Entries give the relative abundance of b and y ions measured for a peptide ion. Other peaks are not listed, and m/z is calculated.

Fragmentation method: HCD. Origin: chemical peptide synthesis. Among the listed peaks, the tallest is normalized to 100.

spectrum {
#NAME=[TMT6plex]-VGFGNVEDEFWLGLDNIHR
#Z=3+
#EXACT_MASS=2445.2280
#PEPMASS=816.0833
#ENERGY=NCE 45
175.12(53.0) = y1; 312.18(13.0) = y2; 329.24(28.0) = b1; 386.26(24.0) = b2; 425.26(7.0) = y3
533.33(33.0) = b3; 539.30(38.0) = y4; 590.35(29.0) = b4; 654.33(9.0) = y5; 704.39(100.0) = b5
767.42(5.0) = y6; 803.46(20.0) = b6; 824.44(35.0) = y7; 932.50(11.0) = b7; 937.52(16.0) = y8
1047.53(38.0) = b8; 1123.60(6.0) = y9; 1176.57(16.0) = b9; 1270.67(2.0) = y10; 1323.64(3.0) = b10
}

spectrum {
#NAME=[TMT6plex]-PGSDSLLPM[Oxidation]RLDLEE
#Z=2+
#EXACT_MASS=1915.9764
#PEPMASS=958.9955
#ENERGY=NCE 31
277.10(2.0) = y2; 327.22(1.0) = b1; 384.24(7.0) = b2; 390.19(2.0) = y3; 471.28(8.0) = b3
586.30(100.0) = b4; 650.35(9.0) = b10++; 673.34(9.0) = b5; 706.89(4.0) = b11++; 764.41(68.0) = b12++
774.40(5.0) = y6; 786.42(27.0) = b6; 820.95(8.0) = b13++; 885.47(32.0) = b14++; 899.50(74.0) = b7
1018.49(12.0) = y8; 1131.57(2.0) = y9; 1331.69(11.0) = y11
}

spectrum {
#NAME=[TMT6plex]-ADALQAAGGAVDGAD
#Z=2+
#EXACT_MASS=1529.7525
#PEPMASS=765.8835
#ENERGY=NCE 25
134.04(8.8) = y1; 205.08(8.8) = y2; 262.10(14.7) = y3; 377.13(35.3) = y4; 416.23(2.9) = b2
476.20(26.5) = y5; 487.27(8.8) = b3; 547.24(5.9) = y6; 600.36(26.5) = b4; 604.26(5.9) = y7
661.28(23.5) = y8; 728.41(58.8) = b5; 732.32(11.8) = y9; 799.45(61.7) = b6; 803.35(8.8) = y10
870.49(100.0) = b7; 927.51(35.3) = b8; 984.53(32.3) = b9; 1055.57(76.5) = b10; 1154.64(44.1) = b11
1269.66(14.7) = b12
}

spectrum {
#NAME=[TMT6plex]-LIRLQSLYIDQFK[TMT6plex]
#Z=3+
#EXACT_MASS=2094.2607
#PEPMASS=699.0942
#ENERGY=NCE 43
306.72(24.0) = b3++; 343.25(35.0) = b1; 363.27(5.0) = b4++; 376.28(100.0) = y1; 427.29(15.0) = b5++
456.34(23.0) = b2; 470.81(37.0) = b6++; 523.34(65.0) = y2; 527.35(48.0) = b7++; 608.88(49.0) = b8++
612.44(7.0) = b3; 651.40(63.0) = y3; 665.43(12.0) = b9++; 722.94(68.0) = b10++; 725.52(5.0) = b4
766.43(57.0) = y4; 786.97(12.0) = b11++; 853.58(5.0) = b5; 877.01(4.0) = y12++; 879.51(19.0) = y5
940.61(8.0) = b6; 1042.58(9.0) = y6; 1053.70(10.0) = b7; 1155.66(2.0) = y7; 1216.76(12.0) = b8
1242.69(3.0) = y8; 1444.87(14.0) = b10
}

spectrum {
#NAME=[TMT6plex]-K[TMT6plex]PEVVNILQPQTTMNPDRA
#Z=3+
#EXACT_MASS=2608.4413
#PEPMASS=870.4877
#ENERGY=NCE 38
246.16(13.0) = y2; 294.22(3.0) = b1++; 407.27(20.0) = b3++; 456.80(18.0) = b4++; 458.24(7.0) = y4
506.33(24.0) = b5++; 563.36(100.0) = b6++; 565.77(1.0) = y10++; 572.28(3.0) = y5; 587.43(19.0) = b1
619.90(32.0) = b7++; 676.44(8.0) = b8++; 703.32(3.0) = y6; 740.47(5.0) = b9++; 804.37(4.0) = y7
813.52(4.0) = b3; 905.41(8.0) = y8; 912.59(6.0) = b4; 1011.66(5.0) = b5; 1033.47(4.0) = y9
1125.70(10.0) = b6; 1130.53(33.0) = y10; 1238.79(3.0) = b7; 1258.58(6.0) = y11; 1351.87(2.0) = b8
1371.67(5.0) = y12
}

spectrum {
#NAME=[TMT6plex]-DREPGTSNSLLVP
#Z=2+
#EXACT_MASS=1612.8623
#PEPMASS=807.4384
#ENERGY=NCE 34
116.07(15.0) = y1; 215.14(8.0) = y2; 345.20(3.0) = b1; 501.30(2.0) = b2; 543.77(9.0) = b8++
587.29(64.0) = b9++; 630.34(16.0) = b3; 643.83(100.0) = b10++; 700.37(89.0) = b11++; 749.91(24.0) = b12++
1173.57(3.0) = b9; 1286.65(5.0) = b10; 1399.74(4.0) = b11
}

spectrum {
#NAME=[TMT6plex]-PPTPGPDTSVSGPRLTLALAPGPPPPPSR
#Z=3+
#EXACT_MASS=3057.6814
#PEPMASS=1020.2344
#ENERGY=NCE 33
175.12(24.5) = y1; 359.20(7.6) = y3; 374.21(7.6) = y7++; 451.25(9.4) = y9++; 456.26(7.6) = y4
525.32(67.9) = b3; 553.31(11.3) = y5; 650.36(7.6) = y6; 747.41(11.3) = y7; 788.42(15.1) = b14++
804.44(7.6) = y8; 869.01(5.7) = y17++; 891.48(52.8) = b7; 897.52(7.6) = y18++; 901.49(58.5) = y9
972.53(18.9) = y10; 987.55(26.4) = b18++; 992.53(13.2) = b8; 1044.09(18.9) = b19++; 1079.61(60.4) = b20++
1084.61(100.0) = y22++; 1085.61(50.9) = y11; 1156.65(34.0) = y12; 1178.63(13.2) = b10; 1265.66(9.4) = b11
1267.69(64.2) = y26++; 1366.74(45.3) = y28++; 1442.79(13.2) = b28++
}

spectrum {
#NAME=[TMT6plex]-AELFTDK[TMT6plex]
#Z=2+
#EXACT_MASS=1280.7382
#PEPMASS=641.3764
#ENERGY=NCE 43
301.21(42.0) = b1; 376.28(87.0) = y1; 430.25(100.0) = b2; 491.30(19.0) = y2; 543.33(55.0) = b3
592.35(28.0) = y3; 690.40(28.0) = b4; 739.42(23.0) = y4; 791.45(7.0) = b5; 852.50(12.0) = y5
906.48(30.0) = b6; 981.55(7.0) = y6
}

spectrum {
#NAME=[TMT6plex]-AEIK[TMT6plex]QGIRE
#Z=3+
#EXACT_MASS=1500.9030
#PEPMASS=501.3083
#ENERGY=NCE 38
148.06(8.0) = y1; 301.21(14.0) = b1; 304.16(6.0) = y2; 417.25(3.0) = y3; 430.25(33.0) = b2
450.80(64.0) = b4++; 474.27(10.0) = y4; 480.30(7.0) = y6++; 514.83(38.0) = b5++; 536.84(29.0) = y7++
543.33(100.0) = b3; 599.88(44.0) = b7++; 601.36(19.0) = y8++; 602.33(9.0) = y5; 959.58(1.0) = y6
}

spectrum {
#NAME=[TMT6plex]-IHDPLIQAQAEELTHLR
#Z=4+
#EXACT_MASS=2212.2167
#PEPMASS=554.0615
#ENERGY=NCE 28
175.12(10.0) = y1; 213.13(3.0) = y3++; 240.66(22.0) = b2++; 263.66(5.0) = y4++; 288.20(9.0) = y2
298.17(71.0) = b3++; 320.20(7.0) = y5++; 343.25(9.0) = b1; 346.70(64.0) = b4++; 384.72(6.0) = y6++
403.24(100.0) = b5++; 425.26(20.0) = y3; 449.24(4.0) = y7++; 459.78(29.0) = b6++; 470.26(3.0) = y12+++
480.31(17.0) = b2; 484.76(9.0) = y8++; 523.81(32.0) = b7++; 526.31(36.0) = y4; 540.30(29.0) = y14+++
548.79(8.0) = y9++; 559.33(14.0) = b8++; 584.31(26.0) = y10++; 595.34(75.0) = b3; 623.36(15.0) = b9++
639.39(16.0) = y5; 648.34(25.0) = y11++; 658.88(7.0) = b10++; 692.39(8.0) = b4; 704.88(23.0) = y12++
723.40(6.0) = b11++; 761.42(2.0) = y13++; 768.44(22.0) = y6; 787.92(4.0) = b12++; 805.48(18.0) = b5
809.95(9.0) = y14++; 897.48(15.0) = y7; 918.56(9.0) = b6; 968.52(20.0) = y8; 1096.57(5.0) = y9
1117.66(1.0) = b8; 1167.61(6.0) = y10
}